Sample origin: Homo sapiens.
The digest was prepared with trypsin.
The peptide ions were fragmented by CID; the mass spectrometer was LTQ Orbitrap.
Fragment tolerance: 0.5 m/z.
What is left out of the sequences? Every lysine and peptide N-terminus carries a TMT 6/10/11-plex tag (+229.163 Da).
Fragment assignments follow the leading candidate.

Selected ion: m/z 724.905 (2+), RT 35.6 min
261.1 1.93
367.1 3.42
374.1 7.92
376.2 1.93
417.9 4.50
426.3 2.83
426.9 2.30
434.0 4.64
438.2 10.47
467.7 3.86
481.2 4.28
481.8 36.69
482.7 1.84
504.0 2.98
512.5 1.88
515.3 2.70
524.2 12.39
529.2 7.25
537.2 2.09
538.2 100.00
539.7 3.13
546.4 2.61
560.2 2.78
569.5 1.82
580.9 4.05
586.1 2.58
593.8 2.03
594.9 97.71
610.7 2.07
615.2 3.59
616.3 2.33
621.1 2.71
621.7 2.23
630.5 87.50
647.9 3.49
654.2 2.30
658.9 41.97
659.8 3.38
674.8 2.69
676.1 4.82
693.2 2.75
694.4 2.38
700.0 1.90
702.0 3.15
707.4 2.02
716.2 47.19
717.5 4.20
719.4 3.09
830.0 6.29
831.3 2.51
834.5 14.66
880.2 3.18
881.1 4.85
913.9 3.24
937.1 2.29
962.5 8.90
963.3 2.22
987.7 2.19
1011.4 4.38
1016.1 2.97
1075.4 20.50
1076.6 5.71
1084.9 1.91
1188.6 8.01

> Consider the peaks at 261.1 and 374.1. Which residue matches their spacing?
The spacing of 113.0 matches leucine or isoleucine (L/I), whose residue mass is 113.1.

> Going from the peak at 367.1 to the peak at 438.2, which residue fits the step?
The spacing comes out at 71.1. That corresponds to alanine (A), residue mass 71.0.

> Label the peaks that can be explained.
261.1: y3+ +AGN, 374.1: y4+ +L, 615.2: y6+ +QI, 1011.4: y10+, 367.1: b1+ +H, 438.2: b2+ +A, 719.4: b5+ +PLA, 834.5: b6+ +D, 962.5: b7+ +Q, 481.8: b7++, 1075.4: b8+ +I, 538.2: b8++, 1188.6: b9+ +L, 594.9: b9++, 658.9: b11++ +AG, 630.5: b10++ or b4-H2O+, 716.2: precursor-H2O++, 1076.6: b8+ M+1

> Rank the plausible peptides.
HAPLADQILAGN
Confidence in the match: firm, 99%

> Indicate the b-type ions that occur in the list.
b1, b2, b5, b6, b7, b8, b9 and b11.

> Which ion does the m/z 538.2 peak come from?
Assignment for m/z 538.2: b8++, i.e. the first 8 residues (HAPLADQI), charge 2+.